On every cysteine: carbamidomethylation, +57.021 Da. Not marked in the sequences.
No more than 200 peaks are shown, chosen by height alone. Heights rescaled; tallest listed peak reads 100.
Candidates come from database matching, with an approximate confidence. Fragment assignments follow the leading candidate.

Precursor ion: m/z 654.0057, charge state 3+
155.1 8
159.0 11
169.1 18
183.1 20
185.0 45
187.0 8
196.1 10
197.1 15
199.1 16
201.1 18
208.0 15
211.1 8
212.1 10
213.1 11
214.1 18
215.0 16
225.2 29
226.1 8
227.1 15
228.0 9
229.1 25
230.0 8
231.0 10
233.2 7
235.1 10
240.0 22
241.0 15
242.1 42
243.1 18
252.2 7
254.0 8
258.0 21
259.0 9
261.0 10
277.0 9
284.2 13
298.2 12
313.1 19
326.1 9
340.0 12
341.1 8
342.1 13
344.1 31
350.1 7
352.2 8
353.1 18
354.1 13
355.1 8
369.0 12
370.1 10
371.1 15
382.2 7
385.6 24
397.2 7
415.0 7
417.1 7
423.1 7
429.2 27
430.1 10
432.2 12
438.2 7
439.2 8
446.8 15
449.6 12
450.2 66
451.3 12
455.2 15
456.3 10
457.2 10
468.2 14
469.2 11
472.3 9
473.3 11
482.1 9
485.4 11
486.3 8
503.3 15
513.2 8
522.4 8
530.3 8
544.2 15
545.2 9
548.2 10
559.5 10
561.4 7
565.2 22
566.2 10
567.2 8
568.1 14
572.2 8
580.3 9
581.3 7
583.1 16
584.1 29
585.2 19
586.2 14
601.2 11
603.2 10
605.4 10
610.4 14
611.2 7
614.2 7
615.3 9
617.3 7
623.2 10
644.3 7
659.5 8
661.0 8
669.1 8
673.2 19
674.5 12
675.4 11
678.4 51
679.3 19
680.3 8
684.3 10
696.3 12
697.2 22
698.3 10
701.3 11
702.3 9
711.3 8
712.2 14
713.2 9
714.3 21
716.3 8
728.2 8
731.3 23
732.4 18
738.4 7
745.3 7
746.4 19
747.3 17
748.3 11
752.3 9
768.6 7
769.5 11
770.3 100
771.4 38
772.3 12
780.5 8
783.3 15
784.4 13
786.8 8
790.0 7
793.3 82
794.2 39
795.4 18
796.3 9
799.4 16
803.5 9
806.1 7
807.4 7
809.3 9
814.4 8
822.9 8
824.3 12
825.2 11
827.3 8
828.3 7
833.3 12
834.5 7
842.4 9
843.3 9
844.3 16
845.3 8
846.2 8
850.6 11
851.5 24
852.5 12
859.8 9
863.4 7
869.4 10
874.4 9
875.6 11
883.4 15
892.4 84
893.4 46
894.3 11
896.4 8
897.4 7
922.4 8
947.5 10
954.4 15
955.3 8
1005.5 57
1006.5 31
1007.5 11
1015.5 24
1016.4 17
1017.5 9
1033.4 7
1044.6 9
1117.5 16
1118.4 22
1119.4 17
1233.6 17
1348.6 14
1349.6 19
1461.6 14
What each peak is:
185.0	y1
313.1	y2
450.2	y3
565.2	y4
678.4	y5
793.3	y6
397.2	y6^2
892.4	y7
1005.5	y8
503.3	y8^2
1233.6	y10
617.3	y10^2
1348.6	y11
1461.6	y12
731.3	y12^2
242.1	b2
548.2	y4-NH3
874.4	y7-H2O
352.2	b3-H2O
353.1	b3-NH3
214.1	a2
342.1	a3
824.3	b7-H2O or b14^2
451.3	y3+i
566.2	y4+i
679.3	y5+i
794.2	y6+i
893.4	y7+i
1006.5	y8+i
Sequence: LQQELDDLLVDLDHQR[+10.0083]
Match probability: 0.98
Modified residues: a heavy SILAC label on R16
Matched intensity: 28%
Cleavages seen: 12 of 15
Species: Homo sapiens
Order taken from the database: L1-Q2, Q3-E4, D7-L8

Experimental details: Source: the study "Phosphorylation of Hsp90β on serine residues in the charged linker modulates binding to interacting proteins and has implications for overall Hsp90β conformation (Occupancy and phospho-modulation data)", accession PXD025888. This sample is of Homo sapiens origin. Which instrument? Orbitrap Fusion. MS2 resolution: low (0.5 m/z tolerance).